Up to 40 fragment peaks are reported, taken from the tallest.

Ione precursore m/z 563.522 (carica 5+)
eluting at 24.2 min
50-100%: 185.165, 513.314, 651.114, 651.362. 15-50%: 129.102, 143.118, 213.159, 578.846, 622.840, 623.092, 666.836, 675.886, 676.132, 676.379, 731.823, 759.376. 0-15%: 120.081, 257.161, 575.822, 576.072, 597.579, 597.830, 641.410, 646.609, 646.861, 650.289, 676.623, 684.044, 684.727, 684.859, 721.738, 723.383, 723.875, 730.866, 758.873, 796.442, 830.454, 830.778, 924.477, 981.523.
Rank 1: LVLTSHLGRPKNEPDPAFSLKPVAAR
Match confidence: 90%
Other candidates: none found
Theoretical neutral mass: 2812.5712 Da | Measured neutral mass: 2812.574 Da | Order not shown by the fragments: L1-V2, L3-T4, S5-H6, G8-D15, P16-L20, P22-R26
What each peak is:
- imm(F), 120.081
- a2, 185.165
- b2, 213.159
- y5++, 257.161
- y5, 513.314
- y11++, 578.846
- y6, 641.410
- y13-H2O++, 675.886
- y19+++, 684.044
- y20+++, 721.738
- y22+++, 796.442

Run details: The origin of the sample is Akkermansia muciniphila ATCC BAA-835. Sample details: strain: MucT (ATCC BAA-835); material: cells; medium: basal medium; treatment: vehicle control; time: 12 h. Digestion of the proteins employed trypsin. Fragmentation was carried out by HCD, with Orbitrap Exploris 480 as the instrument.